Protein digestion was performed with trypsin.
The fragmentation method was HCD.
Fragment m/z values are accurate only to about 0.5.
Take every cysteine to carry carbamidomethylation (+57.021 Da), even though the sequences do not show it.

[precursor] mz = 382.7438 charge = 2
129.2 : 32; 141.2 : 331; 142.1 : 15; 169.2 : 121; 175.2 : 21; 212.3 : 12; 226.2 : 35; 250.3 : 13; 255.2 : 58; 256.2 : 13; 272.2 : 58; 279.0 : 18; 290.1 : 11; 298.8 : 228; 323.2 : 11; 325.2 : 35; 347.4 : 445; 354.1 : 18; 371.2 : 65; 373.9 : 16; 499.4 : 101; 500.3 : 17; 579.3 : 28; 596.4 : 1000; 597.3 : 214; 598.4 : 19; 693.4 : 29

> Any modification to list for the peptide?
Nope.

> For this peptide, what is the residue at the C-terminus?
The residue is arginine (R).

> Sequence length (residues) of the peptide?
Residues: 7.

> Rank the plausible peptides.
  APPKVPR (99%)

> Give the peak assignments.
y1 +R at 175.2, y2 +P at 272.2, y3 +V at 371.2, y4 +K at 499.4, y5 +P at 596.4, y5²⁺ at 298.8, y6 +P at 693.4, y6²⁺ at 347.4, b2 +AP at 169.2, y2-NH3 at 255.2, y5-NH3 at 579.3, a2 at 141.2, y4+i at 500.3, y5+i at 597.3

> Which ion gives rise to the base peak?
The ion y5 accounts for m/z 596.4: the last 5 residues (PKVPR), charge 1+.

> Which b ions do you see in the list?
b2.

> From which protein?
C-type natriuretic peptide (NPPC, P18104), residues 27 to 33.

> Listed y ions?
y1, y2, y3, y4, y5 and y6.